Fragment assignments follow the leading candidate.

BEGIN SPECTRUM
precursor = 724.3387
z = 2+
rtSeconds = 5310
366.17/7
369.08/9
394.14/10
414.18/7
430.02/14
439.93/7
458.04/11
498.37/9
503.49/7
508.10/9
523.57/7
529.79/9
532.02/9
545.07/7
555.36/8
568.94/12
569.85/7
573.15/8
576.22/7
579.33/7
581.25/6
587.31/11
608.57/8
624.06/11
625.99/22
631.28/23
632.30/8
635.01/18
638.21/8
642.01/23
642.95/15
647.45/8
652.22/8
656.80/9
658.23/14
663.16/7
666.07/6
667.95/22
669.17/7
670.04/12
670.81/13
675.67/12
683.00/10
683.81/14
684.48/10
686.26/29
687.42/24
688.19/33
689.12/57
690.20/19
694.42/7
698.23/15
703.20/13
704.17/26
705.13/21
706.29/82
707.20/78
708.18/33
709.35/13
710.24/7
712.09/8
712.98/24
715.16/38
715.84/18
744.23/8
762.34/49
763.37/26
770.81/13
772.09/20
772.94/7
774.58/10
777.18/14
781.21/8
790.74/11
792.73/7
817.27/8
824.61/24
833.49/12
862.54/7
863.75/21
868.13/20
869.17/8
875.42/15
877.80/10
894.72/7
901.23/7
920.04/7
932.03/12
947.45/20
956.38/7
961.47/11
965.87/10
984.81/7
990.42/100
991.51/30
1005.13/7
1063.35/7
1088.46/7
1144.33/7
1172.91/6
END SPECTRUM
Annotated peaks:
ion	m/z
y5	631.28
y6	762.34
y7	875.42
y8	990.42
b5	458.04
b6	573.15
b7	686.26
b8	817.27
p-H2O^2	715.16
y5 13C	632.30
y6 13C	763.37
y8 13C	991.51
Proposed peptide: N(deam)GDGIDLMDDILR
Estimated confidence: very likely, 95%
Modified residues: deamidation on N1 | Calculated monoisotopic mass: 1446.6661 Da | Explained intensity: 22% | Bond coverage: 4 of 12

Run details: The digest was prepared with trypsin. MS2 fragmentation method: CID. Fragments were measured at unit resolution, so match them within 0.5 m/z.